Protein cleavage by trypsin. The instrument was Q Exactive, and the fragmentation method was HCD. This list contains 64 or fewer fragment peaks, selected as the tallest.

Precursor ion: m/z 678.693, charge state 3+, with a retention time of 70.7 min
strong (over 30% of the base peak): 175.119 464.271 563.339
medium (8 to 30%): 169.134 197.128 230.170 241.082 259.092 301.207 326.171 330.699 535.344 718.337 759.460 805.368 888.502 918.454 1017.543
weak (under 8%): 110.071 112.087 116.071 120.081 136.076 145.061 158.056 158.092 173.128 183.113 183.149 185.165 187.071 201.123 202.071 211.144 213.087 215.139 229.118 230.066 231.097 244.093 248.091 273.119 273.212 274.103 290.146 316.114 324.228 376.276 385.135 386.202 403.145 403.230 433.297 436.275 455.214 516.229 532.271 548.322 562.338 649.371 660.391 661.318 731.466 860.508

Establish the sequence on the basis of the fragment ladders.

In neutral form, the 3+ precursor at m/z 678.693 has a mass of 2033.057 Da.

y series (read from the C-terminus; start 19.018, water plus a proton):
y1 175.119: +156.101 = R
y2 290.146: +115.027 = D
y3 403.230: +113.084 = L/I
y4 532.271: +129.041 = E
y5 661.318: +129.047 = E
y6 718.337: +57.019 = G
y7 805.368: +87.031 = S
y8 918.454: +113.086 = L/I
Last y ion to whole peptide (MH+): 1115.61 = an unassigned stretch

From the N-terminus, the b series, with one proton (1.007) as its origin:
b1 301.207: +300.200 = A with the terminal +229.16
b2 464.271: +163.064 = Y
b3 563.339: +99.068 = V
b4 660.391: +97.052 = P
b5 759.460: +99.069 = V
b6 888.502: +129.042 = E
b7 1017.543: +129.041 = E

The complement of y 918.454 lies 99.07 from b 1017.543: V

[TMT6plex]-AYVPVEEVLSGEEIDR is the matched peptide, and its calculated mass is 2033.052 Da. The steps do not tell L from I, so the letters chosen there are not shown by the ladders.

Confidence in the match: 99%
Annotation:
| m/z | ion |
|---|---|
| 175.119 | y1 |
| 290.146 | y2 |
| 403.230 | y3 |
| 532.271 | y4 |
| 661.318 | y5 |
| 718.337 | y6 |
| 805.368 | y7 |
| 918.454 | y8 |
| 301.207 | b1 |
| 464.271 | b2 |
| 563.339 | b3 |
| 660.391 | b4 |
| 759.460 | b5 |
| 888.502 | b6 |
| 1017.543 | b7 |
| 158.092 | y1-NH3 |
| 273.119 | y2-NH3 |
| 386.202 | y3-NH3 |
| 273.212 | a1 |
| 436.275 | a2 |
| 535.344 | a3 |
| 731.466 | a5 |
| 860.508 | a6 |
| 145.061 | int. SG |
| 169.134 | int. VP-CO |
| 173.128 | int. LS-CO |
| 183.113 | int. LS-H2O |
| 187.071 | int. GE |
| 197.128 | int. VP |
| 201.123 | int. LS |
| 229.118 | int. VE |
| 231.097 | int. EE-CO |
| 241.082 | int. EE-H2O |
| 259.092 | int. EE |
| 274.103 | int. SGE |
| 316.114 | int. GEE |
| 326.171 | int. PVE |
| 403.145 | int. SGEE |
| 455.214 | int. PVEE |
| 112.087 | imm R-NH3 |
| 136.076 | imm Y |
| 230.170 | tag ion |